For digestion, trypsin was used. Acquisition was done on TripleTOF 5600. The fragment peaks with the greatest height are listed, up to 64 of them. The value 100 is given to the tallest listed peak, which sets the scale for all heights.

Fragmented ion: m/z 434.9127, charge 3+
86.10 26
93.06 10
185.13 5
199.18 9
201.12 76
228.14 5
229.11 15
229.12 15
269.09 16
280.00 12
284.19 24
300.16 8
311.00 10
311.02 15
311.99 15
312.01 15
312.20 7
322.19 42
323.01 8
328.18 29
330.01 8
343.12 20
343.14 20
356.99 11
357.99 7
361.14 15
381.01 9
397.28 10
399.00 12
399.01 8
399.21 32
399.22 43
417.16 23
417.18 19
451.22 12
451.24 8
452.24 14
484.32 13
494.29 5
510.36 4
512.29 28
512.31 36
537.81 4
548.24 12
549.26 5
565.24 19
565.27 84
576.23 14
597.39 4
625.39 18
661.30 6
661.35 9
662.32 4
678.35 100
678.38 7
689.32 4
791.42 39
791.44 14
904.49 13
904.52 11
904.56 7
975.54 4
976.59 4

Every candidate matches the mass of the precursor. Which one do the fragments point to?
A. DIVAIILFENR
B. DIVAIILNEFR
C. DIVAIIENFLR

B, sequence DIVAIILNEFR.

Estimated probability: 0.90
Assigned peaks:
86.10: imm(L/I)
201.12: a2
229.12: b2
284.19: int(IVA)
322.19: y2
328.18: b3
397.28: int(IVAI)
399.22: b4
451.22: y3
494.29: b5-H2O
512.31: b5
537.81: y9^2
548.24: y4-NH3
565.27: y4
597.39: a6
625.39: b6
678.35: y5
791.44: y6
904.52: y7
975.54: y8